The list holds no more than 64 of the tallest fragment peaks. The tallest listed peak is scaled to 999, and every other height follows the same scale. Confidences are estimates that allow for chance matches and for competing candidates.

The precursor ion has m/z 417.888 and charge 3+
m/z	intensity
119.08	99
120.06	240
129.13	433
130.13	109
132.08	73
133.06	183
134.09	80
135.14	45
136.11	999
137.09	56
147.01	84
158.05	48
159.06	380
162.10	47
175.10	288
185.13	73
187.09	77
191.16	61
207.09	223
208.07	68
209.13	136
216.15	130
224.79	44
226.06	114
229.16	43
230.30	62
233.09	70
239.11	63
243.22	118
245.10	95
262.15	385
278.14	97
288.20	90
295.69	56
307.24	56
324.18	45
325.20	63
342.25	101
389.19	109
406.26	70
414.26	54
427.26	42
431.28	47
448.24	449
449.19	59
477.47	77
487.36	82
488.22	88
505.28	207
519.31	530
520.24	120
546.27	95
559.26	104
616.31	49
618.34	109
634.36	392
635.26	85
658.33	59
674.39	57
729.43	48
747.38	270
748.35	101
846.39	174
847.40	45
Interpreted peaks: y1+ (175.10) | y2+ (262.15) | y3+ (448.24) | y4+ (519.31) | y5+ (634.36) | y6+ (747.38) | y7+ (846.39) | b2+ (278.14) | b3+ (406.26) | b4+ (505.28) | b5+ (618.34) | y1-NH3+ (158.05) | y2-NH3+ (245.10) | y3-NH3+ (431.28) | y5-H2O+ (616.31) | b3-NH3+ (389.19) | b4-NH3+ or y8++ (488.22) | Y immonium (136.11) | W immonium (159.06) | y3+ iso1 (449.19) | y4+ iso1 (520.24) | y5+ iso1 (635.26) | y6+ iso1 (748.35) | y7+ iso1 (847.40)
Peptide call: YNKVIDAWSR
Certainty: 99%
Formula: C57H86N16O16
Calculated monoisotopic mass: 1250.6408 Da
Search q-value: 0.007

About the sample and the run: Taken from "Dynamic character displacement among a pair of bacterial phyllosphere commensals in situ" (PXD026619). Organisms in this study: Rhizobium sp. Leaf68 and Sphingomonas sp. Leaf257. enzyme=trypsin. Spectra were recorded on Orbitrap Fusion using HCD fragmentation. Fragment m/z values are accurate only to about 0.5.